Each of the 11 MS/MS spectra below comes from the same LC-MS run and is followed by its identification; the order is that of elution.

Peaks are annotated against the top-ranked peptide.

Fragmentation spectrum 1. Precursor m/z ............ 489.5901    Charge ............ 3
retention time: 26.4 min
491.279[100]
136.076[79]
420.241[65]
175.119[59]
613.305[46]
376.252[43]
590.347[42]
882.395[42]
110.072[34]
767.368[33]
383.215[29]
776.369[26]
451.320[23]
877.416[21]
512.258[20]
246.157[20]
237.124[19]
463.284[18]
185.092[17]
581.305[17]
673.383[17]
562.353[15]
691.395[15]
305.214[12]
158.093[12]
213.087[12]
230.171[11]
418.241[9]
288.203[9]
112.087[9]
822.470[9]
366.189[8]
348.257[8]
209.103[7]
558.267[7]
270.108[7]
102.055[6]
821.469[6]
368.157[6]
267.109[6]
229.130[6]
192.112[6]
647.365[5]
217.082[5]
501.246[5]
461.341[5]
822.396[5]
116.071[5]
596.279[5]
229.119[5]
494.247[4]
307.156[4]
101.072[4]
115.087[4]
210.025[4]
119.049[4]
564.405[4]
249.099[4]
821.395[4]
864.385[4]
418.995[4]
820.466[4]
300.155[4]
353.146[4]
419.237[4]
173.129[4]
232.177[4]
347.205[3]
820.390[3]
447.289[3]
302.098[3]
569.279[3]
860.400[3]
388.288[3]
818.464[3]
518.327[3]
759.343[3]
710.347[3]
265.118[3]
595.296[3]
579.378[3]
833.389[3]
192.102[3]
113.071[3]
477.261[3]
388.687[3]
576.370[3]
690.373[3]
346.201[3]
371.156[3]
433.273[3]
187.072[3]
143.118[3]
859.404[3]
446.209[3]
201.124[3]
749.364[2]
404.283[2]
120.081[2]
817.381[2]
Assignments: 175.119 = y1 | 246.157 = y2 | 383.215 = y3 | 192.112 = y3++ | 512.258 = y4 | 613.305 = y5 | 307.156 = y5++ | 776.369 = y6 | 388.687 = y6++ | 877.416 = y7 | 420.241 = b1 | 491.279 = b2 | 590.347 = b3 | 691.395 = b4 | 158.093 = y1-NH3 | 229.130 = y2-NH3 | 366.189 = y3-NH3 | 494.247 = y4-H2O | 595.296 = y5-H2O | 596.279 = y5-NH3 | 759.343 = y6-NH3 | 859.404 = y7-H2O | 673.383 = b4-H2O | 463.284 = a2 | 562.353 = a3 | 173.129 = VT-CO internal | 201.124 = VT internal | 209.103 = HA internal | 237.124 = TY-CO internal | 249.099 = EH-H2O internal | 265.118 = TY internal | 267.109 = EH internal | 368.157 = TEH internal | 102.055 = Imm-E | 110.072 = Imm-H | 112.087 = Imm-R-NH3 | 136.076 = Imm-Y | 305.214 = whole tag
Proposed sequence: [TMTpro]-DAVTYTEHAR
ID confidence: 99%

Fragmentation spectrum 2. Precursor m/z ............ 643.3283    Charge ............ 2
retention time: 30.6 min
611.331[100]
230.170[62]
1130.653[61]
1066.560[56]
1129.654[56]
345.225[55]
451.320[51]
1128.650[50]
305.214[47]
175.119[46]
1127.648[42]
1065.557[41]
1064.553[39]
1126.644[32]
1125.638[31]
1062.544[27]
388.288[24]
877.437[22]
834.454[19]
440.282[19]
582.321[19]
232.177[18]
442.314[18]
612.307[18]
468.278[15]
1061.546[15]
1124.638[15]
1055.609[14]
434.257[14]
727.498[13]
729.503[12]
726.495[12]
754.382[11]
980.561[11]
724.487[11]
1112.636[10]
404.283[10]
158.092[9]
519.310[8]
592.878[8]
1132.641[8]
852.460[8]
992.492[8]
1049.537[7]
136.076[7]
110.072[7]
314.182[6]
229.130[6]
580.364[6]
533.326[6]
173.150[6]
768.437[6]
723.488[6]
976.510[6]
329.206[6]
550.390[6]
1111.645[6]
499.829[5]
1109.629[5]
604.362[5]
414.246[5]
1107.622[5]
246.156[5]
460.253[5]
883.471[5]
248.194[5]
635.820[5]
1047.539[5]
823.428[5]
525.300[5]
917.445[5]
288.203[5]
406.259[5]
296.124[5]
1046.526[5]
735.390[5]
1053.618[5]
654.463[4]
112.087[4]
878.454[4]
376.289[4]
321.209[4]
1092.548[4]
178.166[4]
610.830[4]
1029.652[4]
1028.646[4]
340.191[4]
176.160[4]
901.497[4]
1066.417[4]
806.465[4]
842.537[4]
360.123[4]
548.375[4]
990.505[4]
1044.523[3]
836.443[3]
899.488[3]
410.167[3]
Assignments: 175.119 = y1 | 246.156 = y2 | 345.225 = y3 | 460.253 = y4 | 468.278 = b1 | 525.300 = b2 | 582.321 = b3 | 158.092 = y1-NH3 | 229.130 = y2-NH3 | 754.382 = y8-CH4SO | 877.437 = b6-CH4SO | 976.510 = b7-CH4SO | 1047.539 = b8-CH4SO | 440.282 = a1 | 611.331 = parent-CH4SO++ | 112.087 = Imm-R-NH3 | 136.076 = Imm-Y | 305.214 = whole tag
Proposed sequence: [TMTpro]-YGGPM[Oxidation]DVAR
ID confidence: 90%

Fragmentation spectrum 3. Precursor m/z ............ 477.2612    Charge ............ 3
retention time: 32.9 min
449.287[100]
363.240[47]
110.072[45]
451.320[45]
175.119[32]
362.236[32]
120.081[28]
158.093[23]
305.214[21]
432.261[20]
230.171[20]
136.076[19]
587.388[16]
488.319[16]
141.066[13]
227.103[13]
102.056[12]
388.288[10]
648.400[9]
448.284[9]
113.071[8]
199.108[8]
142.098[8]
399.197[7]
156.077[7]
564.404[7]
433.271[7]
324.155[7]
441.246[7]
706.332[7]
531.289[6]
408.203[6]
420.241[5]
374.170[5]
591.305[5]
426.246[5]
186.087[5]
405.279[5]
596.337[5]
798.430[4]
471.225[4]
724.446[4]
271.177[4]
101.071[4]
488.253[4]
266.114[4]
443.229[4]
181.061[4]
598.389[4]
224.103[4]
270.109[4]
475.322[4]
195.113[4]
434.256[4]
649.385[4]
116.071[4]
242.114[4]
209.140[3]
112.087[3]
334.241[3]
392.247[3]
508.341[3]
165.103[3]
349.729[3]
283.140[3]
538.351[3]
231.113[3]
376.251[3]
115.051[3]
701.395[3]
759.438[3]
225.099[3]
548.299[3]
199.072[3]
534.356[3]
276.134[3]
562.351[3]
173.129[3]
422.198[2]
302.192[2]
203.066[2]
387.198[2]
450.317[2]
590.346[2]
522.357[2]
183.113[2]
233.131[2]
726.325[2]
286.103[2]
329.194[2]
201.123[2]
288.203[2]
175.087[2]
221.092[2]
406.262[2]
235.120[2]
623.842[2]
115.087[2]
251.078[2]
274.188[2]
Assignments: 175.119 = y1 | 288.203 = y2 | 488.319 = y4 | 587.388 = y5 | 724.446 = y6 | 420.241 = y7++ | 362.236 = b1 | 591.305 = b3 | 706.332 = b4 | 422.198 = b5++ | 158.093 = y1-NH3 | 271.177 = y2-NH3 | 334.241 = a1 | 448.284 = a2 | 110.072 = Imm-H | 112.087 = Imm-R-NH3 | 305.214 = whole tag
Proposed sequence: [TMTpro]-GNDDHVSLIR
ID confidence: 99%

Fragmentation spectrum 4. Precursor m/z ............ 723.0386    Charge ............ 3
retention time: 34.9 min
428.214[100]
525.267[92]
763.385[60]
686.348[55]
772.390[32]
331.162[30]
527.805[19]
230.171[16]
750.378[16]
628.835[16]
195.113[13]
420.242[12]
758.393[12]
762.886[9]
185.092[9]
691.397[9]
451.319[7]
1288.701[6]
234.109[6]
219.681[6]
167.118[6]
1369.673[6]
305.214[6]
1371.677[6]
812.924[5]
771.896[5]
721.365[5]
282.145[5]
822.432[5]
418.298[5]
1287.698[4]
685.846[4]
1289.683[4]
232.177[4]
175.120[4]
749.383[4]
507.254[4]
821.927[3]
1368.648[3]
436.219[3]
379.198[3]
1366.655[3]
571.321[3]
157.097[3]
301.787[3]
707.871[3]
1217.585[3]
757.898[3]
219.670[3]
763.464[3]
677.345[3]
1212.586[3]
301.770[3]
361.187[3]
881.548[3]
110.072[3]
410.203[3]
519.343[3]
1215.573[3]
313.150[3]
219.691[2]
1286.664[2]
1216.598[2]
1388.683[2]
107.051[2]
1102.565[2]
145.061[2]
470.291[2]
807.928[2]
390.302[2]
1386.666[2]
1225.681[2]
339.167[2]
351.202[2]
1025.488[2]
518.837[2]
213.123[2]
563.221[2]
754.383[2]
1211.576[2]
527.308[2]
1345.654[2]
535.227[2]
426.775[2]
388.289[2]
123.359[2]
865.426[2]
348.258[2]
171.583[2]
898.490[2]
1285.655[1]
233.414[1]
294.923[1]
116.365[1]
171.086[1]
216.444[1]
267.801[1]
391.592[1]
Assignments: 234.109 = y3 | 331.162 = y4 | 428.214 = y5 | 525.267 = y6 | 420.242 = b1 | 426.775 = b2++ | 470.291 = b3++ | 527.805 = b4++ | 571.321 = b5++ | 628.835 = b6++ | 1371.677 = b7 | 686.348 = b7++ | 772.390 = b9++ | 821.927 = b10++ | 313.150 = y4-H2O | 410.203 = y5-H2O | 507.254 = y6-H2O | 865.426 = y15-H2O++ | 677.345 = b7-H2O++ | 763.385 = b9-H2O++ | 812.924 = b10-H2O++ | 145.061 = SG internal | 157.097 = PS-CO internal | 167.118 = PP-CO internal | 185.092 = PS internal | 195.113 = PP internal | 282.145 = PPS internal | 339.167 = PPSG internal | 379.198 = PPPS internal | 436.219 = PPPSG internal | 305.214 = whole tag | 822.432 = b10++ isotope
Proposed sequence: [TMTpro]-DK[TMTpro]SDSDDATVPPPSGA
ID confidence: 99%

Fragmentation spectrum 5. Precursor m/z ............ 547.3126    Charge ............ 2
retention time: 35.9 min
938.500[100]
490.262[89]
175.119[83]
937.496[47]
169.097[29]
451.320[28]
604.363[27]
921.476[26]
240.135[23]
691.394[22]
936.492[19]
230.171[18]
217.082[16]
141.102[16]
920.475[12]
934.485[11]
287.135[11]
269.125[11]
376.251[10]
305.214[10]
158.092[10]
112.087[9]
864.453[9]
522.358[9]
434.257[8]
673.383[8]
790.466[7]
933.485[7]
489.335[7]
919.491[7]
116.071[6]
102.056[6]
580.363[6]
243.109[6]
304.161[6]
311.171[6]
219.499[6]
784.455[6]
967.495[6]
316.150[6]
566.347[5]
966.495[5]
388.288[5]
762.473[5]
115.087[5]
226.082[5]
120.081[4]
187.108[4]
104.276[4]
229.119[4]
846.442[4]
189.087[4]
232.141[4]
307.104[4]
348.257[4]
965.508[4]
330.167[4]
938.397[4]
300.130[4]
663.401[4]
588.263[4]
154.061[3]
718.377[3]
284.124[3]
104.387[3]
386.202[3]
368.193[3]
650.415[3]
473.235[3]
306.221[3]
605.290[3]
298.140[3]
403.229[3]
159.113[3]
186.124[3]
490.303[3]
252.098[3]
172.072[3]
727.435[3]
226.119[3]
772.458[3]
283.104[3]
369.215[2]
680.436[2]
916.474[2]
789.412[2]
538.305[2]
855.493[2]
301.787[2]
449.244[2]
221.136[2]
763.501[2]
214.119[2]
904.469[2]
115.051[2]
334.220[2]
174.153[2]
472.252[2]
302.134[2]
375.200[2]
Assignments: 175.119 = y1 | 304.161 = y2 | 403.229 = y3 | 490.262 = y4 | 605.290 = y5 | 718.377 = y6 | 376.251 = b1 | 489.335 = b2 | 604.363 = b3 | 691.394 = b4 | 790.466 = b5 | 158.092 = y1-NH3 | 287.135 = y2-NH3 | 386.202 = y3-NH3 | 472.252 = y4-H2O | 473.235 = y4-NH3 | 588.263 = y5-NH3 | 673.383 = b4-H2O | 772.458 = b5-H2O | 348.257 = a1 | 663.401 = a4 | 762.473 = a5 | 538.305 = parent-H2O++ | 284.124 = DSV-H2O internal | 298.140 = LDS-H2O internal | 302.134 = DSV internal | 316.150 = LDS internal | 102.056 = Imm-E | 112.087 = Imm-R-NH3 | 305.214 = whole tag
Proposed sequence: [TMTpro]-ALDSVER
ID confidence: 99%

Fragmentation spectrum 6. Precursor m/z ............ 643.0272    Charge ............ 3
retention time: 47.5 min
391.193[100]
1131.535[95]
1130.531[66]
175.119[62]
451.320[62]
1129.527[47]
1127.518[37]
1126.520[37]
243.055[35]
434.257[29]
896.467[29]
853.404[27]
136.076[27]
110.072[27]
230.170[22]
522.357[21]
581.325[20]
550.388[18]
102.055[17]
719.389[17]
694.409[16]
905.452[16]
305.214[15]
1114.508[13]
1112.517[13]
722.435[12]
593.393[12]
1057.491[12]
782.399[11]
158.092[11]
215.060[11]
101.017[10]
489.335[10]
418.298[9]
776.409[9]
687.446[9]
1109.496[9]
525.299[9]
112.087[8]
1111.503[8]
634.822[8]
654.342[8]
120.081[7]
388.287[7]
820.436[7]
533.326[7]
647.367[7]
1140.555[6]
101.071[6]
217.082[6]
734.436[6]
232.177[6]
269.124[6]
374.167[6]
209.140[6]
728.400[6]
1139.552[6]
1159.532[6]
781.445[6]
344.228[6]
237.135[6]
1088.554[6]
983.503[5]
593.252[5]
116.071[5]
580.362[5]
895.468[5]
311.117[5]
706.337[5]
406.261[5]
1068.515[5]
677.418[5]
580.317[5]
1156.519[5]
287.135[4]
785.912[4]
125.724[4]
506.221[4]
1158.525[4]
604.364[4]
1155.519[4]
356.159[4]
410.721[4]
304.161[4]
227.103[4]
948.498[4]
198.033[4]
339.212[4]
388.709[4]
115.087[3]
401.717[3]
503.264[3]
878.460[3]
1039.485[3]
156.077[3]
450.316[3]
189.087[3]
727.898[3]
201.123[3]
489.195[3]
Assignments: 451.320 = y1 | 522.357 = y2 | 593.393 = y3 | 722.435 = y4 | 418.298 = b1 | 489.335 = b2 | 604.364 = b3 | 719.389 = b4 | 820.436 = b5 | 948.498 = b6 | 1088.554 = b8-H2O | 101.071 = Imm-Q | 102.055 = Imm-E | 305.214 = whole tag
Proposed sequence: [TMTpro]-LADDTQGTVEAAK[TMTpro]
ID confidence: 90%
Likely also present: [TMTpro]-EFLSDSER (2+, m/z 643.83): 175.119 = y1 | 304.161 = y2 | 391.193 = y3 | 506.221 = y4 | 581.325 = b2 | 593.252 = y5 | 694.409 = b3 | 706.337 = y6 | 781.445 = b4 | 853.404 = y7 | 896.467 = b5 | 983.503 = b6

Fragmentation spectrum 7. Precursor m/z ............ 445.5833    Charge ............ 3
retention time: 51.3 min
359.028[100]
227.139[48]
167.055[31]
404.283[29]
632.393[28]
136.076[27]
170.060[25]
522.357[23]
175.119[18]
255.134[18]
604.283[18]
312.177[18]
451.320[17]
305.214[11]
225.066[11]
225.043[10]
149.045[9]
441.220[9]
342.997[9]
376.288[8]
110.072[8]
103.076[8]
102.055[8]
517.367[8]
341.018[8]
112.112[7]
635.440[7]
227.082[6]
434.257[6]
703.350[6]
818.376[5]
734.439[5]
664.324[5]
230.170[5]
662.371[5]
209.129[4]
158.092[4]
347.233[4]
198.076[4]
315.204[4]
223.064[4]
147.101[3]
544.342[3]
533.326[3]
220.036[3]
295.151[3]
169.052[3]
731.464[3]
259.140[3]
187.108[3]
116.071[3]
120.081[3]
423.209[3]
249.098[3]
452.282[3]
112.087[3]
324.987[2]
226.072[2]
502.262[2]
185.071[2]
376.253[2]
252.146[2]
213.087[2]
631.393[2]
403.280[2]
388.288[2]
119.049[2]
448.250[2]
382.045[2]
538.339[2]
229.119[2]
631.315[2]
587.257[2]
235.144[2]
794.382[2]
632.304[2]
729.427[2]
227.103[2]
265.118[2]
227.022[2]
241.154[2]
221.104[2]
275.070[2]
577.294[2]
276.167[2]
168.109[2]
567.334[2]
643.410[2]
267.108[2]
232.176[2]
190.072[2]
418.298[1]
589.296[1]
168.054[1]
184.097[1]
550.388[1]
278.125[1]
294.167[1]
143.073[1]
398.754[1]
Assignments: 175.119 = y1 | 312.177 = y2 | 441.220 = y3 | 604.283 = y4 | 703.350 = y5 | 818.376 = y6 | 404.283 = b1 | 517.367 = b2 | 632.393 = b3 | 731.464 = b4 | 158.092 = y1-NH3 | 294.167 = y2-H2O | 295.151 = y2-NH3 | 423.209 = y3-H2O | 587.257 = y4-NH3 | 376.288 = a1 | 102.055 = Imm-E | 110.072 = Imm-H | 112.087 = Imm-R-NH3 | 136.076 = Imm-Y | 305.214 = whole tag
Proposed sequence: [TMTpro]-VLDVYEHR
ID confidence: 99%

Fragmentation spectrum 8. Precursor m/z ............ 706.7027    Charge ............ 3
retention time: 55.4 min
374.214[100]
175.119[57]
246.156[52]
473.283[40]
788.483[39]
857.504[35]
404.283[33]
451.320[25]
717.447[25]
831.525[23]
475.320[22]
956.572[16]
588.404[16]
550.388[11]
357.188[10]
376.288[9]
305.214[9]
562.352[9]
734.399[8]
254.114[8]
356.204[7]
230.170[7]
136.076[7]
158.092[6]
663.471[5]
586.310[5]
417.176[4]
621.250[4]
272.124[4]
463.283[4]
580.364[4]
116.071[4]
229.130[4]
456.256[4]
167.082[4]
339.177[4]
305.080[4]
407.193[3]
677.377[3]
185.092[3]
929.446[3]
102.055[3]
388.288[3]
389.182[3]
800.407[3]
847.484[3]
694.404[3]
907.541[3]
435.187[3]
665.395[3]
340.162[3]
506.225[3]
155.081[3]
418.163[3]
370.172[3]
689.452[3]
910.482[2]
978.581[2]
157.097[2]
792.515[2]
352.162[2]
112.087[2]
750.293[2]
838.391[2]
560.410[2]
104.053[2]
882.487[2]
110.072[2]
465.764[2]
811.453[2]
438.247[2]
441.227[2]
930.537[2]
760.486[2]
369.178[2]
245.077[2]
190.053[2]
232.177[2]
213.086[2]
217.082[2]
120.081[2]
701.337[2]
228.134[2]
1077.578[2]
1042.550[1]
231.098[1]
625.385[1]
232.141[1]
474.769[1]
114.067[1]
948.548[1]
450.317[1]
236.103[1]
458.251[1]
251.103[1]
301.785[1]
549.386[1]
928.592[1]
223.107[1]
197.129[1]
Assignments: 451.320 = y1 | 580.364 = y2 | 694.404 = y3 | 910.482 = y5 | 463.283 = b2 | 562.352 = b3 | 677.377 = b4 | 734.399 = b5 | 847.484 = b6 | 1077.578 = b8 | 102.055 = Imm-E | 104.053 = Imm-M | 305.214 = whole tag
Proposed sequence: [TMTpro]-SAVDGLTEMSENEK[TMTpro]
ID confidence: 90%

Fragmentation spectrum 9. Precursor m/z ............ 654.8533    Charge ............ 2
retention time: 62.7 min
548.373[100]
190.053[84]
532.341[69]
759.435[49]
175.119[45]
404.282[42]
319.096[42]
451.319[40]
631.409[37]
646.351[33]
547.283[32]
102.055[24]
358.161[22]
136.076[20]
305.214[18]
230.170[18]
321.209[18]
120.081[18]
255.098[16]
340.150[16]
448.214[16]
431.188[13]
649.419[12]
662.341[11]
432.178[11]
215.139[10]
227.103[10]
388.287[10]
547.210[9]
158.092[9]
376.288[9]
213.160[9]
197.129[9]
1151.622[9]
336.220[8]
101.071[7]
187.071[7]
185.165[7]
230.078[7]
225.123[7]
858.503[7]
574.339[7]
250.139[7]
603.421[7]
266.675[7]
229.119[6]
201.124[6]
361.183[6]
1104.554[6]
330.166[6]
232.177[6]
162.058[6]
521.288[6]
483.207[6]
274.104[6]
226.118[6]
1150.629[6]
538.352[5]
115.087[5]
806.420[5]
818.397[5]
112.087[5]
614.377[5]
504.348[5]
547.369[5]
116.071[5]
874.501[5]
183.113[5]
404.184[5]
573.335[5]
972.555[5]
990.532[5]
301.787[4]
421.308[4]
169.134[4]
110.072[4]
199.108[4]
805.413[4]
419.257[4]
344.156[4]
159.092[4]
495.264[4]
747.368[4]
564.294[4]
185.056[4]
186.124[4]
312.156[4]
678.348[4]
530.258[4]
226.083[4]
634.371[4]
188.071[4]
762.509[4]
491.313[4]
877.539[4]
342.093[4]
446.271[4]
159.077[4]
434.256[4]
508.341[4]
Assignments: 451.319 = y1 | 548.373 = y2 | 649.419 = y3 | 762.509 = y4 | 877.539 = y5 | 190.053 = b1 | 319.096 = b2 | 432.178 = b3 | 547.210 = b4 | 631.409 = y3-H2O | 255.098 = b2-CH4SO | 483.207 = b4-CH4SO | 162.058 = a1 | 404.184 = a3 | 312.156 = DLT-H2O internal | 330.166 = DLT internal | 340.150 = ELD-H2O internal | 358.161 = ELD internal | 102.055 = Imm-E | 305.214 = whole tag
Proposed sequence: [Acetyl]-M[Oxidation]ELDLTPK[TMTpro]
ID confidence: 99%
Likely also present: [TMTpro]-VQVENDNVLVVSGER (3+, m/z 654.35): 175.119 = y1 | 361.183 = y3 | 448.214 = y4 | 532.341 = b2 | 547.283 = y5 | 646.351 = y6 | 759.435 = y7 | 858.503 = y8 | 874.501 = b5

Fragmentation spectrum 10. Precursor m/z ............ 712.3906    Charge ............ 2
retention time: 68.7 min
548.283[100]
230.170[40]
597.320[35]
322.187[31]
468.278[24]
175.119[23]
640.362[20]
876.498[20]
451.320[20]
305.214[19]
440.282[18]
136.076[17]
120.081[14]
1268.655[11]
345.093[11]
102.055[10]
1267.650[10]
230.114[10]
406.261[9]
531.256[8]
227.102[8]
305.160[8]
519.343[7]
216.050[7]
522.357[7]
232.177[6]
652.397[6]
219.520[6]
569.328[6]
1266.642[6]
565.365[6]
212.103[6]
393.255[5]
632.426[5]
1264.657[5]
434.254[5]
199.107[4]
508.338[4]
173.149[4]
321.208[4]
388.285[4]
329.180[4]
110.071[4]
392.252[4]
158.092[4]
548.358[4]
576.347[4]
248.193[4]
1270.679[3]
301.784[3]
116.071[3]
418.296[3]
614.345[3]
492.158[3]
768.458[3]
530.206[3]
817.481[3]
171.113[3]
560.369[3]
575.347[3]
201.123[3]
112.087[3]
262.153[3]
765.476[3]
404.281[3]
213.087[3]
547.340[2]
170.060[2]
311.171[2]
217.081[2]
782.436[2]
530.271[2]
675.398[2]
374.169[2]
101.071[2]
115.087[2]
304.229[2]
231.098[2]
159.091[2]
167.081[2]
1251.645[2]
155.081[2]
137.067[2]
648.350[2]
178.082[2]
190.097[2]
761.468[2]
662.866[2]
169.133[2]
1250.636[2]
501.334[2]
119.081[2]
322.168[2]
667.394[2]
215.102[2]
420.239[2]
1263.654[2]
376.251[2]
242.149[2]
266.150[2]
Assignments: 175.119 = y1 | 322.187 = y2 | 548.283 = y4 | 406.261 = b1 | 519.343 = b2 | 632.426 = b3 | 761.468 = b4 | 876.498 = b5 | 158.092 = y1-NH3 | 305.160 = y2-NH3 | 530.271 = y4-H2O | 531.256 = y4-NH3 | 501.334 = b2-H2O | 374.169 = PEF internal | 102.055 = Imm-E | 112.087 = Imm-R-NH3 | 120.081 = Imm-F | 305.214 = whole tag
Proposed sequence: [TMTpro]-TLLEDPEFR
ID confidence: 99%

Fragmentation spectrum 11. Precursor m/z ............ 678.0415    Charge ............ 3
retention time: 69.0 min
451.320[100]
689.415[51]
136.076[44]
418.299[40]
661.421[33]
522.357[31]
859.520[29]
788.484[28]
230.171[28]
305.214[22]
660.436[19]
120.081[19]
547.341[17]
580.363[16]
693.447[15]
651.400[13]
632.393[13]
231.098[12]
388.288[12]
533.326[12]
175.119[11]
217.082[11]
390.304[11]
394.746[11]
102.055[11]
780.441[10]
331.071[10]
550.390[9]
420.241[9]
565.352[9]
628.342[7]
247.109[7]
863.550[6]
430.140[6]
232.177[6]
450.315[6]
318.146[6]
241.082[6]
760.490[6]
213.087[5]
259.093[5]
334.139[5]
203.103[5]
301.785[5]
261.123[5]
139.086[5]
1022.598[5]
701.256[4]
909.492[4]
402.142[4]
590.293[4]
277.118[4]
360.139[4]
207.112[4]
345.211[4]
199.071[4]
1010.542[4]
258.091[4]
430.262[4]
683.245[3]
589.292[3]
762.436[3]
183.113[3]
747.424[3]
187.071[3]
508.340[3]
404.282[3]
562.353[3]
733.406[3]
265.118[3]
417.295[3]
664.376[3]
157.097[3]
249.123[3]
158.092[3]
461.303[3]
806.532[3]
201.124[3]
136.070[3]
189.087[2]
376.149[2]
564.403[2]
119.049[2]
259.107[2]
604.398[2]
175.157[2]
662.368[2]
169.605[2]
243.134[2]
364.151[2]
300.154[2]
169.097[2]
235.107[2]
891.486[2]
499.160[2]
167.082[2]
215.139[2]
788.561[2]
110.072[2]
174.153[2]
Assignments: 451.320 = y1 | 522.357 = y2 | 651.400 = y3 | 780.441 = y4 | 909.492 = y5 | 420.241 = b1 | 533.326 = b2 | 632.393 = b3 | 689.415 = b4 | 788.484 = b5 | 859.520 = b6 | 762.436 = y4-H2O | 604.398 = a3 | 661.421 = a4 | 760.490 = a5 | 360.139 = TEE internal | 102.055 = Imm-E | 136.076 = Imm-Y | 305.214 = whole tag
Proposed sequence: [TMTpro]-DLVGVAYTEEEAK[TMTpro]
ID confidence: 99%

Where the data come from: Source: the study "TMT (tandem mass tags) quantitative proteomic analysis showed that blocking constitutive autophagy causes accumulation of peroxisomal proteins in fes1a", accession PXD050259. The sample comes from Arabidopsis thaliana. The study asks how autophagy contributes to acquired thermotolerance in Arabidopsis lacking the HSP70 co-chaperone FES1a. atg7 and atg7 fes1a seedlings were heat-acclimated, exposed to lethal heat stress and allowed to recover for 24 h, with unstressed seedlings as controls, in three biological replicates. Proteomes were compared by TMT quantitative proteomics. Experimental condition: material: seedlings; medium: MS solid medium. Proteolysis: trypsin. Instrument = Q Exactive HF; fragmentation = HCD.